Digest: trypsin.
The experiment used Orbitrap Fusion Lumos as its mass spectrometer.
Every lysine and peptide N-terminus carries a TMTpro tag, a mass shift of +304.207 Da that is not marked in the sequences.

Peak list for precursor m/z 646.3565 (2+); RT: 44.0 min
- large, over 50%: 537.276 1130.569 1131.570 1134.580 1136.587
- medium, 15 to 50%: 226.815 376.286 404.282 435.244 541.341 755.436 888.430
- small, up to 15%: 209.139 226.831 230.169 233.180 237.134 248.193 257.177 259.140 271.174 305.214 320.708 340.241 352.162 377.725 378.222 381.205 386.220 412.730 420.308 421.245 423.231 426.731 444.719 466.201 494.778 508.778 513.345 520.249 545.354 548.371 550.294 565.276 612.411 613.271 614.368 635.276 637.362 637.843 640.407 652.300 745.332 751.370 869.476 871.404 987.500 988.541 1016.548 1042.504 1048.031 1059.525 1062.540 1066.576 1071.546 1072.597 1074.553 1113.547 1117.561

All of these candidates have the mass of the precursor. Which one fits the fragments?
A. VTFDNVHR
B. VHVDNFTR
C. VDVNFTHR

Answer: B, VHVDNFTR. Matched b and y ions by option: 3 for A, 15 for B and 3 for C.

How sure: near certain
Annotated peaks:
internal HV-CO: 209.139
internal HV: 237.134
y2-NH3: 259.140
tag ion: 305.214
internal HVD: 352.162
a1: 376.286
b4(2+): 378.222
b1: 404.282
y3: 423.231
b5-NH3(2+): 426.731
b5(2+): 435.244
y7(2+): 444.719
internal HVDN: 466.201
b6(2+): 508.778
a2: 513.345
y4-NH3: 520.249
y4: 537.276
b2: 541.341
b7-H2O(2+): 550.294
a3: 612.411
y5-NH3: 635.276
p-NH3(2+): 637.843
b3: 640.407
y5: 652.300
y6: 751.370
b4: 755.436
b5: 869.476
y7-NH3: 871.404
y7: 888.430
b6: 1016.548